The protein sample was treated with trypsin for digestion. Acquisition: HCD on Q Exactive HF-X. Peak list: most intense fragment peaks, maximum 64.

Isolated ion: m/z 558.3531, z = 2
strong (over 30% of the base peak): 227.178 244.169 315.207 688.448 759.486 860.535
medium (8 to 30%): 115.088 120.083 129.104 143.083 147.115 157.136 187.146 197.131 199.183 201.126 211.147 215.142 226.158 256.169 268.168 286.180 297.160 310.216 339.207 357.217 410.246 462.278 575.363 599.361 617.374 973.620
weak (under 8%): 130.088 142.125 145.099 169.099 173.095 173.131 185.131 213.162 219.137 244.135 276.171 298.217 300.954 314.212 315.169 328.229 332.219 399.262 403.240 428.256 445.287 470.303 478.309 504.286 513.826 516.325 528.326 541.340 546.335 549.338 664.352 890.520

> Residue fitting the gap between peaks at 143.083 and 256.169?
The spacing comes out at 113.086. That corresponds to leucine or isoleucine (L/I), residue mass 113.084.

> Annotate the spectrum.
147.115 (y1) | 244.169 (y2) | 315.207 (y3) | 462.278 (y4) | 575.363 (y5) | 688.448 (y6) | 759.486 (y7) | 860.535 (y8) | 973.620 (y9) | 143.083 (b2) | 256.169 (b3) | 357.217 (b4) | 428.256 (b5) | 541.340 (b6) | 129.104 (y1-H2O) | 130.088 (y1-NH3) | 226.158 (y2-H2O) | 478.309 (y9-H2O^2+) | 513.826 (y10-H2O^2+) | 339.207 (b4-H2O) | 410.246 (b5-H2O) | 115.088 (a2) | 145.099 (internal-TA-CO) | 157.136 (internal-AI-CO) | 169.099 (internal-AP) | 173.095 (internal-TA) | 185.131 (internal-AI) | 187.146 (internal-IT-CO) | 197.131 (internal-IT-H2O) | 199.183 (internal-LL-CO) | 215.142 (internal-IT) | 227.178 (internal-LL) | 268.168 (internal-AIT-H2O) | 286.180 (internal-AIT) | 298.217 (internal-ALL) | 399.262 (internal-ITAL) | 445.287 (internal-ALLF) | 120.083 (F immonium)

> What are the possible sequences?
AAITALLFAPK (99%)